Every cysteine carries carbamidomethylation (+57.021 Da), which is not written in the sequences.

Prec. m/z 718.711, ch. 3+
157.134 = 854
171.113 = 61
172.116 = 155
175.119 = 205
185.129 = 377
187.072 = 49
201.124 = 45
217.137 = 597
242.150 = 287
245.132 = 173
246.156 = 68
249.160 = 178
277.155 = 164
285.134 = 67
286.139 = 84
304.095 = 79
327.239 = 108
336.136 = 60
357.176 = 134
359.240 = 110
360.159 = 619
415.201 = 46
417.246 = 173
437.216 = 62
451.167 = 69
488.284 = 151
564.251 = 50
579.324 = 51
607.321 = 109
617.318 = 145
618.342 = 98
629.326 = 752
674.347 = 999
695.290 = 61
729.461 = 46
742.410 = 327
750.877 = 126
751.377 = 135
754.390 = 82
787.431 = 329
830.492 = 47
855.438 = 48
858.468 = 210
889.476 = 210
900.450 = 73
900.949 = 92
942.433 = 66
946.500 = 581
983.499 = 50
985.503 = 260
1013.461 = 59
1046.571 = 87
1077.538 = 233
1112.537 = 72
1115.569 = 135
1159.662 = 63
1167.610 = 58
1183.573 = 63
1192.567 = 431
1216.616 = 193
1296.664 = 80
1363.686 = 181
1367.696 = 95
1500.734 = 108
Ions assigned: y1 at 175.119; y2 at 246.156; y3 at 359.240; y4 at 488.284; y6 at 674.347; y7 at 787.431; y8 at 858.468; y11 at 1115.569; y12 at 1216.616; y13 at 1363.686; y14 at 1500.734; y14^2 at 750.877; y17^2 at 900.450; y19^2 at 985.503; b2 at 185.129; b3 at 242.150; b12 at 1167.610; b13 at 1296.664; b14 at 1367.696; a2 at 157.134; int. LG at 171.113; int. DA at 187.072; int. HF at 285.134; int. GID at 286.139; int. GIDA at 357.176; int. DAIH at 437.216; y14^2 13C at 751.377; y17^2 13C at 900.949
ID: ALGIDAIHFTGAEALGEELAR, probability 0.99
Modifications: none
Chemical formula: C95H152N26O31
Calculated mass: 2153.1117 Da
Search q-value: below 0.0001
Species: Paracoccus denitrificans
Observed mass: 2153.111 Da

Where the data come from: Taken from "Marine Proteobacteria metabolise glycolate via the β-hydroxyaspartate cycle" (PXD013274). Sample organism: Paracoccus denitrificans PD1222. The study asks how marine Proteobacteria assimilate glyoxylate derived from glycolate, and proposes the β-hydroxyaspartate cycle. The proteome of Paracoccus denitrificans grown on glycolate was compared with growth on succinate, with four replicate cultures per carbon source. The sample: strain: PD1222; material: cells; time: mid-exponential phase; extract: SDS lysate, tryptic peptides (SP3). Digested with trypsin. What were the spectra measured on? Q Exactive.